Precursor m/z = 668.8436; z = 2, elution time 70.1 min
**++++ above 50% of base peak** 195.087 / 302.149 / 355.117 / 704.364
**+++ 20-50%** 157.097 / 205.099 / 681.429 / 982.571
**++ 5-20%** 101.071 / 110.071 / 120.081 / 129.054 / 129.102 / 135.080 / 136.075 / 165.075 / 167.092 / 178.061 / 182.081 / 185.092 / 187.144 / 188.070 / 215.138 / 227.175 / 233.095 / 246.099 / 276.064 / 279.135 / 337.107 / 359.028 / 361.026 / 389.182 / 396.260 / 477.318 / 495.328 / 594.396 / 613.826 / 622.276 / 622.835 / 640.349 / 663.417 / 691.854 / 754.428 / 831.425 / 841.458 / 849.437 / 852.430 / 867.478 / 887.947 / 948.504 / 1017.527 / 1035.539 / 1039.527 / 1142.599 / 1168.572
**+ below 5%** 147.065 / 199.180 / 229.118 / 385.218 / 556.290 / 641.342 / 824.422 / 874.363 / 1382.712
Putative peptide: GHC[Carbamidomethyl]PGLKVVSPW
Confidence: secure
Mods: carbamidomethylation on C3
Elemental formula: C61H93N17O15S
Theoretical neutral mass: 1335.6758 Da
Mass error: -2.3 ppm
Share of listed intensity explained: 55%
Backbone bonds with an ion: 7 of 11
Observed mass: 1335.673 Da
Peak identities: 110.071: Imm-H, 157.097: internal SP-CO, 167.092: a2+, 185.092: internal SP, 195.087: b2+, 205.099: y1+, 302.149: y2+, 337.107: b3-H2O+, 355.117: b3+, 389.182: y3+, 396.260: internal PGLK, 495.328: internal PGLKV, 594.396: internal PGLKVV, 622.276: b6+, 831.425: b8-H2O+, 849.437: b8+, 948.504: b9+, 982.571: y9+, 1017.527: b10-H2O+, 1035.539: b10+, 1142.599: y10+

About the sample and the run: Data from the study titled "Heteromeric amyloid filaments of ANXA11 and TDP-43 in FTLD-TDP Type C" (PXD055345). The sample comes from Homo sapiens. Recorded for this sample: material: prefrontal cortex, sarkosyl-insoluble filament extract; clinical group: FTLD-TDP type C; extract: sarkosyl-insoluble, chymotrypsin digest; fraction: 2. Proteolysis: chymotrypsin. Instrument and fragmentation method: Q Exactive Plus, HCD.